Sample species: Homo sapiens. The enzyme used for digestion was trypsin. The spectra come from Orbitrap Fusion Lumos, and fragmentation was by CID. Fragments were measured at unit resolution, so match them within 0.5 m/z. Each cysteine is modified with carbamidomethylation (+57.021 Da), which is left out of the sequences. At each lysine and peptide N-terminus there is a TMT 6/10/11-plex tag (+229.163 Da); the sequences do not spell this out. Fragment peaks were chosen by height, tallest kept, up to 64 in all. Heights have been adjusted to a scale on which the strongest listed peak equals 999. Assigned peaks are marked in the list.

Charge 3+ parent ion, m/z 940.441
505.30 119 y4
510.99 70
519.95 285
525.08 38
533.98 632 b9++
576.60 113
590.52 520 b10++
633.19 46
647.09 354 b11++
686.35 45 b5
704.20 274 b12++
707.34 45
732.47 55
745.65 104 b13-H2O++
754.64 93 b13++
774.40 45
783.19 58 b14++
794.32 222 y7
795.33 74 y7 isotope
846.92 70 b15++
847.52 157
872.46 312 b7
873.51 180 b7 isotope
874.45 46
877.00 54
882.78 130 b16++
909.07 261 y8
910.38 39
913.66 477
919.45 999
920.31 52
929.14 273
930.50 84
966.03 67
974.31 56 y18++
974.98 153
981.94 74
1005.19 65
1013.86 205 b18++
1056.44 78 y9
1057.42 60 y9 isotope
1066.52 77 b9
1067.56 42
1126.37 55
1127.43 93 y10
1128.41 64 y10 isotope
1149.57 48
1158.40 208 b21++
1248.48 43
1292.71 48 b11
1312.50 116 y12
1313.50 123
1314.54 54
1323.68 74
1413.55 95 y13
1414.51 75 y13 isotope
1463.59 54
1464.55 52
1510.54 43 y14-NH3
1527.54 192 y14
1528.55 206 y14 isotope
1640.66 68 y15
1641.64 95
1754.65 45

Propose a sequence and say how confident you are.
- TAGINADGHLINTGQAM[+15.9949]DSSDNSER 99%

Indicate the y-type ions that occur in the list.
y4, y7, y8, y9, y10, y12, y13, y14, y15 and y18.

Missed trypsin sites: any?
None.

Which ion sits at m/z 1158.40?
The ion observed at m/z 1158.40 is b21++. It represents the first 21 residues (TAGINADGHLINTGQAMDSSD), charge 2+.